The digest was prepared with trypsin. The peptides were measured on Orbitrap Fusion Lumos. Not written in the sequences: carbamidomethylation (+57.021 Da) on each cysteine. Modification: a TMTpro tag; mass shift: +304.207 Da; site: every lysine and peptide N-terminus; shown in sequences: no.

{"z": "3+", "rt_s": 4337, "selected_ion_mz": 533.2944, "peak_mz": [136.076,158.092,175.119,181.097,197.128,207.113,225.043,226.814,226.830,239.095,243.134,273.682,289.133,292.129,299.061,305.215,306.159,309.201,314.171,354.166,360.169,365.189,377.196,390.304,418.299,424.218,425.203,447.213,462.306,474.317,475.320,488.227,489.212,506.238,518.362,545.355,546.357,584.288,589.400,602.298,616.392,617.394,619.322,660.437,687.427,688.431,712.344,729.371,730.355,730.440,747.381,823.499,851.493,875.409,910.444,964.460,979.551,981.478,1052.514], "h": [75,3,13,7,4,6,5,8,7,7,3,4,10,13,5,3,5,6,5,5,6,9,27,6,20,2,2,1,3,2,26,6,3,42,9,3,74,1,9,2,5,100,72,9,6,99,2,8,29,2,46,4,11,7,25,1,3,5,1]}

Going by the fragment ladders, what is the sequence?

In neutral form, the 3+ precursor at m/z 533.2944 has a mass of 1596.861 Da.

y series (read from the C-terminus; start 19.018, water plus a proton):
y1 175.119: +156.101 = R
y2 306.159: +131.040 = M
y3 377.196: +71.037 = A
y4 506.238: +129.042 = E
y5 619.322: +113.084 = L/I
y6 747.381: +128.059 = Q
y7 910.444: +163.063 = Y
y8 981.478: +71.034 = A
y9 1052.514: +71.036 = A
MH+ minus the last y ion: 545.35 = a gap that fits L/I + Q, after taking off the terminal +304.21 (order open)

Reading the b ions from the N-terminus, with a proton (1.007) as the start:
b1 418.299: +417.292 = L/I with the terminal +304.21
b2 475.320: +57.021 = G
b3 546.357: +71.037 = A
b4 617.394: +71.037 = A
b5 688.431: +71.037 = A
b6 851.493: +163.062 = Y
b7 979.551: +128.058 = Q

So the match is IGAAAYQLEAMR, and its mass works out to 1596.862 Da. These steps cannot tell L from I.

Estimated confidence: 99%
Fragment ions: Imm-Y 136.08; y1-NH3 158.09; y1 175.12; internal-LE 243.13; y2-NH3 289.13; internal-YQ 292.13; tag ion 305.22; y2 306.16; internal-LEA 314.17; y3-NH3 360.17; y6-H2O^2 365.19; y3 377.20; a1 390.30; b1 418.30; y7-NH3^2 447.21; b2 475.32; y4-H2O 488.23; y4-NH3 489.21; y4 506.24; a3 518.36; b3 546.36; a4 589.40; y5-NH3 602.30; b4 617.39; y5 619.32; a5 660.44; b5 688.43; y6-H2O 729.37; y6-NH3 730.36; y6 747.38; a6 823.50; b6 851.49; y7 910.44; y8-NH3 964.46; b7 979.55; y8 981.48; y9 1052.51